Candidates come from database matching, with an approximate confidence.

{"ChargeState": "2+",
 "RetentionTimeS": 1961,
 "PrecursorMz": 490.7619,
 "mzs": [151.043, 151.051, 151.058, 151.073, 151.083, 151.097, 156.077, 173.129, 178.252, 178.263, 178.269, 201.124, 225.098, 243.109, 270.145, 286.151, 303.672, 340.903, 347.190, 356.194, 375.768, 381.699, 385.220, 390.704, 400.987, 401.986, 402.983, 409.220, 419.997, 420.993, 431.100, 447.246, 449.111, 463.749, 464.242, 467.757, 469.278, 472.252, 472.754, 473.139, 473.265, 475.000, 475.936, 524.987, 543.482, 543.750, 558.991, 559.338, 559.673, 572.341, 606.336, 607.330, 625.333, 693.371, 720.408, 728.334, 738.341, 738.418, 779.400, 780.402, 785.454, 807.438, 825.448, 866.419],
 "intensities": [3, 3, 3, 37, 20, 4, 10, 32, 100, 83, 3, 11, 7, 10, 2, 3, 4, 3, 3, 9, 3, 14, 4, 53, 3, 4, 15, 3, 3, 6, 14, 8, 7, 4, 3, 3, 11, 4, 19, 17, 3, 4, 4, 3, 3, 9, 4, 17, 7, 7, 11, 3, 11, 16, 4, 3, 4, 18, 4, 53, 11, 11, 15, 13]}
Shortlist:
  SLSSHLLSH | high, 99%
Precursor mass error: +0.6 ppm
Share of listed intensity explained: 40%
Bonds covered: 8 of 8
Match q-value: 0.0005
Protein's organism: Homo sapiens
Stretches of unproven order: none
Explained peaks: 156.077 (y1), 173.129 (a2), 201.124 (b2), 225.098 (y2-H2O), 243.109 (y2), 270.145 (b3-H2O), 303.672 (y5^2), 347.190 (y6^2), 356.194 (y3), 381.699 (y7-H2O^2), 390.704 (y7^2), 447.246 (y8^2), 469.278 (y4), 606.336 (y5), 625.333 (b6), 693.371 (y6), 720.408 (b7-H2O), 738.418 (b7), 780.402 (y7), 807.438 (b8-H2O), 825.448 (b8)

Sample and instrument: The sample comes from Homo sapiens. The sample: material: brain tumor tissue; clinical group: medulloblastoma; extract: HLA class I immunoprecipitation (W6/32). A protease was not used on the sample before the peptides were measured. Setup: Orbitrap Fusion Lumos, CID.